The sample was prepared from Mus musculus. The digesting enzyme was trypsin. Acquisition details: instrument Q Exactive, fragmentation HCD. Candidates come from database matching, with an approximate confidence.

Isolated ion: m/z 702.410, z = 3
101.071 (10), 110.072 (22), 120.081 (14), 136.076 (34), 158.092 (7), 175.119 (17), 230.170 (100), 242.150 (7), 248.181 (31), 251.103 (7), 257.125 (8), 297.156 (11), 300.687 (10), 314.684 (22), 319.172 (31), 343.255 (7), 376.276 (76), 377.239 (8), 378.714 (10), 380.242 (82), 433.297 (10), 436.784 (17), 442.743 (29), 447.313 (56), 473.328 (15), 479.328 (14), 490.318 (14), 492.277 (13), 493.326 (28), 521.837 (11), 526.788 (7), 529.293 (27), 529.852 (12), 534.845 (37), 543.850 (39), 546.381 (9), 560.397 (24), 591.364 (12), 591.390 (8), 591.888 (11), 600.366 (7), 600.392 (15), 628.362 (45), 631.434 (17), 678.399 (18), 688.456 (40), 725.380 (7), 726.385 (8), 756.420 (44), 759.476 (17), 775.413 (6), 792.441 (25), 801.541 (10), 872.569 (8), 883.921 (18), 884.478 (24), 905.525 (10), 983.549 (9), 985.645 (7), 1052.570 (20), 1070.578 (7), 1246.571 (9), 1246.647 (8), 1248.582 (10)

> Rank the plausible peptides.
[TMT6plex]-GQNVQQVSYAIGALAK[TMT6plex], probability 99%

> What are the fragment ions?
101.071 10 imm Q
110.072 22 none
120.081 14 none
136.076 34 imm Y
158.092 7 none
175.119 17 none
230.170 100 whole tag
242.150 7 internal-AIG
248.181 31 none
251.103 7 none
257.125 8 none
297.156 11 none
300.687 10 none
314.684 22 none
319.172 31 none
343.255 7 none
376.276 76 y1
377.239 8 none
378.714 10 none
380.242 82 none
433.297 10 none
436.784 17 none
442.743 29 none
447.313 56 y2
473.328 15 none
479.328 14 none
490.318 14 none
492.277 13 none
493.326 28 none
521.837 11 none
526.788 7 none
529.293 27 b3
529.852 12 none
534.845 37 none
543.850 39 none
546.381 9 none
560.397 24 y3
591.364 12 none
591.390 8 none
591.888 11 none
600.366 7 a4
600.392 15 none
628.362 45 b4
631.434 17 y4
678.399 18 none
688.456 40 y5
725.380 7 none
726.385 8 none
756.420 44 b5
759.476 17 none
775.413 6 none
792.441 25 none
801.541 10 y6
872.569 8 y7
883.921 18 none
884.478 24 b6
905.525 10 none
983.549 9 b7
985.645 7 none
1052.570 20 b8-H2O
1070.578 7 b8
1246.571 9 none
1246.647 8 none
1248.582 10 none
Likely co-fragmented peptide: [TMT6plex]-K[TMT6plex]GDILTLLNSTNK[TMT6plex], 3+, precursor 702.10. Ions: y2 490.318 | y3 591.364 | y4 678.399 | b3 759.476 | y5 792.441 | y6 905.525 | b5 985.645